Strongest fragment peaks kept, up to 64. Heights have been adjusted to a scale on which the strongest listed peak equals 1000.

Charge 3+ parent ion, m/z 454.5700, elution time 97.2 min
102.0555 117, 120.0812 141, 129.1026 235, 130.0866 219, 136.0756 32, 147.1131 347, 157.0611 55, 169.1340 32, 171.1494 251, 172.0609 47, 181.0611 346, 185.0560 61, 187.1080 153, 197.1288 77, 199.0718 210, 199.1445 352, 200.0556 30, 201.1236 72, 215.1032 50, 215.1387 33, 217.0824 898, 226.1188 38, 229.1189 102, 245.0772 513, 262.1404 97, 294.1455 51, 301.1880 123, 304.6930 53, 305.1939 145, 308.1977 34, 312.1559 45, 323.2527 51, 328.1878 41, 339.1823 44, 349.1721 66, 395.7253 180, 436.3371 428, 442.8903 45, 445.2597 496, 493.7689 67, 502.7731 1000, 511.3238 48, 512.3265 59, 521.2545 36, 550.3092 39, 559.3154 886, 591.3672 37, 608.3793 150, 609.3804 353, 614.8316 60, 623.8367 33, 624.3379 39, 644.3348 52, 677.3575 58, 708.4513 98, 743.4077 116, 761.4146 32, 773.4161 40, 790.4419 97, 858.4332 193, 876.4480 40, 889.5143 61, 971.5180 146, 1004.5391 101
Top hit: DEIDVLRATSDK - secure, 99%
PTMs: none
Error: +3.5 ppm
Share of listed intensity explained: 61%
Backbone bonds with an ion: 10 of 11
Protein match: Protein Hook homolog 1 (HOOK1, Q9UJC3)
Measured neutral mass: 1360.688 Da
What each peak is: 102.0555 is imm(E); 129.1026 is y1-18; 130.0866 is y1-17; 147.1131 is y1; 187.1080 is int DV-28; 201.1236 is int ID-28; 215.1032 is int DV; 217.0824 is a2; 229.1189 is int ID; 245.0772 is b2; 262.1404 is y2; 328.1878 is int IDV; 339.1823 is y6(2+); 349.1721 is y3; 395.7253 is y7(2+); 445.2597 is y8(2+); 493.7689 is y9-18(2+); 502.7731 is y9(2+); 521.2545 is y5; 550.3092 is y10-18(2+); 559.3154 is y10(2+); 614.8316 is y11-18(2+); 623.8367 is y11(2+); 624.3379 is y11(2+) 13C; 677.3575 is y6; 773.4161 is y7-17; 790.4419 is y7; 889.5143 is y8; 1004.5391 is y9

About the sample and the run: The sample derives from Homo sapiens. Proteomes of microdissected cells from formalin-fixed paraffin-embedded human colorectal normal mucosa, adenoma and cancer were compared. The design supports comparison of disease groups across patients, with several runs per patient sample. The sample: material: colorectal tissue, microdissected cells (FFPE); clinical group: adenoma. The proteins underwent trypsin digestion. The spectra were recorded with HCD fragmentation.